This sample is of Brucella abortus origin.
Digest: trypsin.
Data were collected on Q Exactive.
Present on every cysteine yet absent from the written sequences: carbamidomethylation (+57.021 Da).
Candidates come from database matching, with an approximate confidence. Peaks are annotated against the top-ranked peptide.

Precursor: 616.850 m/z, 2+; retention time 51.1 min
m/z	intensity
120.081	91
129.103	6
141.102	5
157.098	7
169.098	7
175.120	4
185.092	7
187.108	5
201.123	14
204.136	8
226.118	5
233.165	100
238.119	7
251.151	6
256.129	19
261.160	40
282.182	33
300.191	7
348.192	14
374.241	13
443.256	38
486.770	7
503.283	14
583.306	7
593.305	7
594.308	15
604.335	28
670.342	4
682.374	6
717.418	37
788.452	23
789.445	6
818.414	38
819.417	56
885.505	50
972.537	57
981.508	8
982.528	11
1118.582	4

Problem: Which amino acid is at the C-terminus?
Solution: That is lysine (K).

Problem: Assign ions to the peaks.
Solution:
204.136 → y2 +GK
374.241 → y4 +AV
503.283 → y5 +E
604.335 → y6 +T
717.418 → y7 +L
788.452 → y8 +A
885.505 → y9 +P
443.256 → y9^2
972.537 → y10 +S
486.770 → y10^2
261.160 → b2 +FL
348.192 → b3 +S
129.103 → y1-H2O
187.108 → y2-NH3
233.165 → a2
141.102 → internal-PA-CO
157.098 → internal-VG
169.098 → internal-PA
185.092 → internal-SP
201.123 → internal-LS
238.119 → internal-SPA-H2O
256.129 → internal-SPA
282.182 → internal-PAL
583.306 → internal-PALTEA
120.081 → Imm-F

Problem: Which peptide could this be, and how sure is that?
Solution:
- FLSPALTEAVGK (99%)

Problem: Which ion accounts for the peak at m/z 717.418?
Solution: That's y7 at m/z 717.418, in other words the last 7 residues (LTEAVGK), charge 1+.